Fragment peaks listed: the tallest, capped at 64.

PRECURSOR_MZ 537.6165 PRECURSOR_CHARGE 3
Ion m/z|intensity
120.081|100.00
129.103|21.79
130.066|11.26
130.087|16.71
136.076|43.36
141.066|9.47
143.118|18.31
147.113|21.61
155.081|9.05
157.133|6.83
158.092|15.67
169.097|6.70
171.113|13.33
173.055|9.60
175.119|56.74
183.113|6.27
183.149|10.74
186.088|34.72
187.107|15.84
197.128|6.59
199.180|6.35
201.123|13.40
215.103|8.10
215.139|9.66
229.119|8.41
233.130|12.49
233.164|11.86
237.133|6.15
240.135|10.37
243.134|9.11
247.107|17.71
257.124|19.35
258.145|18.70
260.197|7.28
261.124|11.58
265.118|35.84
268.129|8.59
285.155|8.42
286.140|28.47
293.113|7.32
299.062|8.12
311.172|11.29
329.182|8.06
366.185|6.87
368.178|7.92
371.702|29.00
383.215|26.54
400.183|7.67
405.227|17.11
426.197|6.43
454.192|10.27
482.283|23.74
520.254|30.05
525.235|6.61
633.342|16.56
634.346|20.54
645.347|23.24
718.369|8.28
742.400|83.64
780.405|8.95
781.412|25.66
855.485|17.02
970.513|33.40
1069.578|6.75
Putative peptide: N(+0.98)GLANAVDLPYVAHR
Confidence: 95%
Modified residues: deamidation on N1
Elemental formula: C71H111N21O22
Mass error: +4.0 ppm
Intensity explained: 54%
Cleavages seen: 10 of 14
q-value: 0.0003
Species: Caenorhabditis elegans
Residues the ladder does not order: N1-G2, A4-A6, A13-H14
Annotated peaks:
m/z 136.076: imm(Y)
m/z 143.118: internal-GL-CO
m/z 158.092: y1-NH3
m/z 171.113: internal-GL
m/z 173.055: b2
m/z 175.119: y1
m/z 186.088: internal-AN
m/z 187.107: internal-VD-CO
m/z 201.123: internal-DL-CO
m/z 215.103: internal-VD
m/z 229.119: internal-DL
m/z 233.130: y4-NH3(2+)
m/z 257.124: internal-ANA
m/z 258.145: a3
m/z 261.124: internal-PY
m/z 268.129: b3-H2O
m/z 285.155: internal-NAV
m/z 286.140: b3
m/z 366.185: y3-NH3
m/z 371.702: y6(2+)
m/z 383.215: y3
m/z 400.183: internal-NAVD
m/z 454.192: b5-NH3
m/z 482.283: y4
m/z 525.235: b6-NH3
m/z 645.347: y5
m/z 742.400: y6
m/z 855.485: y7
m/z 970.513: y8
m/z 1069.578: y9

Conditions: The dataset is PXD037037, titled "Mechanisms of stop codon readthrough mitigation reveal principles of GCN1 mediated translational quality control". Organisms in this study: Caenorhabditis elegans and Homo sapiens. Proteolysis was carried out with trypsin. Acquisition details: instrument Q Exactive HF, fragmentation HCD.